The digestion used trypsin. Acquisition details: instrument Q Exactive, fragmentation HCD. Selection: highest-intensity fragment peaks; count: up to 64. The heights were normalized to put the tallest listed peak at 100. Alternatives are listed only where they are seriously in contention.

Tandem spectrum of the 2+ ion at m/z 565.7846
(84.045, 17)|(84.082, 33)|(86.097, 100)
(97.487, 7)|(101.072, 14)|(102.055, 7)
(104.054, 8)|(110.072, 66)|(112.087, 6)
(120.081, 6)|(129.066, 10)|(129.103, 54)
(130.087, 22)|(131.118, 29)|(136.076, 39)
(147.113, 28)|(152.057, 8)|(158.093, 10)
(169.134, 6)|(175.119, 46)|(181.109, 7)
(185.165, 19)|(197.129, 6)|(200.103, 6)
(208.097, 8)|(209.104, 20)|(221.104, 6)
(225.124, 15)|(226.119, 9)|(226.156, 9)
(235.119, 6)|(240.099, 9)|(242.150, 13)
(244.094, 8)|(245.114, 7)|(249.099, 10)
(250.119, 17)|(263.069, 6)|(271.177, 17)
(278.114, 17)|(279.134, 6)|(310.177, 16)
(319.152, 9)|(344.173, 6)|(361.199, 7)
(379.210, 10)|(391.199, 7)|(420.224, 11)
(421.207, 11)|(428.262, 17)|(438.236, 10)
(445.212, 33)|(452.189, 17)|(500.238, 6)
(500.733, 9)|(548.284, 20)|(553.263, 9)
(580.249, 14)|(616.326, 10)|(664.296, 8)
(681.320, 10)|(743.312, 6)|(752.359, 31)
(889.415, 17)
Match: LQHAQDQYK
Estimated probability: 99%
Mods: none; Formula: C49H75N15O16; Calculated mass: 1129.5516 Da; Precursor error: +2.7 ppm; Intensity explained: 63%; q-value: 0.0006
Interpreted peaks:
(84.045, 17) Q-NH3 immonium|(84.082, 33) K-NH3 immonium|(86.097, 100) L/I immonium
(97.487, 7) ?|(101.072, 14) Q immonium|(102.055, 7) ?
(104.054, 8) ?|(110.072, 66) H immonium|(112.087, 6) ?
(120.081, 6) ?|(129.066, 10) ?|(129.103, 54) y1-H2O
(130.087, 22) y1-NH3|(131.118, 29) ?|(136.076, 39) Y immonium
(147.113, 28) y1|(152.057, 8) ?|(158.093, 10) ?
(169.134, 6) ?|(175.119, 46) ?|(181.109, 7) internal HA-CO
(185.165, 19) ?|(197.129, 6) ?|(200.103, 6) internal AQ
(208.097, 8) ?|(209.104, 20) internal HA|(221.104, 6) ?
(225.124, 15) b2-NH3|(226.119, 9) ?|(226.156, 9) ?
(235.119, 6) ?|(240.099, 9) ?|(242.150, 13) b2
(244.094, 8) internal QD|(245.114, 7) ?|(249.099, 10) ?
(250.119, 17) ?|(263.069, 6) ?|(271.177, 17) ?
(278.114, 17) ?|(279.134, 6) ?|(310.177, 16) y2
(319.152, 9) ?|(344.173, 6) ?|(361.199, 7) b3-H2O
(379.210, 10) b3|(391.199, 7) ?|(420.224, 11) y3-H2O
(421.207, 11) y3-NH3|(428.262, 17) ?|(438.236, 10) y3
(445.212, 33) y7++|(452.189, 17) internal HAQD|(500.238, 6) y8-H2O++
(500.733, 9) y8-NH3++|(548.284, 20) ?|(553.263, 9) y4
(580.249, 14) ?|(616.326, 10) ?|(664.296, 8) y5-NH3
(681.320, 10) y5|(743.312, 6) ?|(752.359, 31) y6
(889.415, 17) y7